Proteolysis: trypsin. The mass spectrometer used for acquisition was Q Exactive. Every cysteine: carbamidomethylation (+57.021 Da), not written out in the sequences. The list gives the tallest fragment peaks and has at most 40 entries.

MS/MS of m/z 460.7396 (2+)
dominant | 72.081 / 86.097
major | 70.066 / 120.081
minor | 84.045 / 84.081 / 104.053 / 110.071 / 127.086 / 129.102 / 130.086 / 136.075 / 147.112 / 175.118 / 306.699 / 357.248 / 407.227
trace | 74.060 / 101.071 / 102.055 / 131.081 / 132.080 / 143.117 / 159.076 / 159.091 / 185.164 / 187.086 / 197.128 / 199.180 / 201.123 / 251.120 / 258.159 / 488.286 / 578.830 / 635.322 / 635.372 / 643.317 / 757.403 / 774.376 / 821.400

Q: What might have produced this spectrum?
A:
* VWM[Oxidation]MPLK (high)

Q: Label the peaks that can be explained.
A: 70.066 -> imm. P, 72.081 -> imm. V, 84.081 -> imm. K-NH3, 86.097 -> imm. L/I, 104.053 -> imm. M, 129.102 -> y1-H2O, 130.086 -> y1-NH3, 147.112 -> y1, 159.091 -> imm. W, 258.159 -> a2, 357.248 -> y3, 488.286 -> y4, 635.322 -> y5, 757.403 -> y6-CH4SO, 821.400 -> y6